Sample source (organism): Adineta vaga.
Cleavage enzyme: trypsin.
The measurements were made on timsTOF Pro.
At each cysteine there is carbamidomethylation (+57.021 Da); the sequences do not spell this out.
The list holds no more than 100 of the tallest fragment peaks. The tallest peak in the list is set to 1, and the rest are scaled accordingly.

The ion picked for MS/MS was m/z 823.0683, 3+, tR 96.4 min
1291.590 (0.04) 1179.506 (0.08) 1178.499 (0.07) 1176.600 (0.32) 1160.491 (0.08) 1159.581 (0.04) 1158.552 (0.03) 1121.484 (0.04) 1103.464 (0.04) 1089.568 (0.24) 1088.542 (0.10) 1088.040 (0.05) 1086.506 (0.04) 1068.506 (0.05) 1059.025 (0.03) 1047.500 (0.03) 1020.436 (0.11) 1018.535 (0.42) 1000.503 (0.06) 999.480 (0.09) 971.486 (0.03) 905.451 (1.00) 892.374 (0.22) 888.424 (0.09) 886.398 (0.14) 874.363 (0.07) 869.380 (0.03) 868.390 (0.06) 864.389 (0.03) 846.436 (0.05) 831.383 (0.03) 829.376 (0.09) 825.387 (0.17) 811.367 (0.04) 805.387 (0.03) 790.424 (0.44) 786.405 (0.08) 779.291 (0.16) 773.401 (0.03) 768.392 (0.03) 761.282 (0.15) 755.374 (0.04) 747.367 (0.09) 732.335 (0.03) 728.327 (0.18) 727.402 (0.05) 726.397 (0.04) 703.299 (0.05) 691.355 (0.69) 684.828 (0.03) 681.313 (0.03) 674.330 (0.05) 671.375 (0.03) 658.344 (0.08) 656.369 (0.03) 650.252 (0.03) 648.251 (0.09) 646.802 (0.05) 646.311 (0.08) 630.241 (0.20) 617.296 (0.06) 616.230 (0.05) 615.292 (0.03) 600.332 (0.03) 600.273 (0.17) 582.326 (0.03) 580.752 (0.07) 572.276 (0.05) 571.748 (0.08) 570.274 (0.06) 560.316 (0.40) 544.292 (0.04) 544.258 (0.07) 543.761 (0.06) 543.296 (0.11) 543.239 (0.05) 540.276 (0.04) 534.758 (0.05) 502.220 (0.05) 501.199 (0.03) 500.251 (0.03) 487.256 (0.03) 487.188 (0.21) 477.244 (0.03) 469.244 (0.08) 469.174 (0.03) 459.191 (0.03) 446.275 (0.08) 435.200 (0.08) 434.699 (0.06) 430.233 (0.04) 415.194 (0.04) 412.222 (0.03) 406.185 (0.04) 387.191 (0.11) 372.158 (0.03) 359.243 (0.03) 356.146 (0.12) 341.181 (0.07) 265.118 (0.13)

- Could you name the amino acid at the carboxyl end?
  Arginine, symbol R.

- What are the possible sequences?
  EYPEEMIQTGISAIDVMNSIAR (99%)

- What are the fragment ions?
  359.243 is y3, 446.275 is y4, 560.316 is y5, 691.355 is y6, 790.424 is y7, 905.451 is y8, 1018.535 is y9, 1089.568 is y10, 1176.600 is y11, 1088.040 is y20^2+, 648.251 is b5, 779.291 is b6, 892.374 is b7, 1020.436 is b8, 1121.484 is b9, 1178.499 is b10, 1291.590 is b11, 674.330 is y6-NH3, 773.401 is y7-NH3, 888.424 is y8-NH3, 1159.581 is y11-NH3, 372.158 is b3-H2O, 501.199 is b4-H2O, 630.241 is b5-H2O, 761.282 is b6-H2O, 874.363 is b7-H2O, 1103.464 is b9-H2O, 1160.491 is b10-H2O, 265.118 is a2, 356.146 is internal-PEE, 387.191 is internal-SAID, 487.188 is internal-PEEM, 600.273 is internal-PEEMI, 728.327 is internal-PEEMIQ, 1088.542 is y20^2+ isotope, 1179.506 is b10 isotope
Likely also present: QAADMILLDDNFASIVTGVEEGR, 3+, precursor 822.07. Ions: 646.311 is y6, 747.367 is y7, 846.436 is y8, 971.486 is b9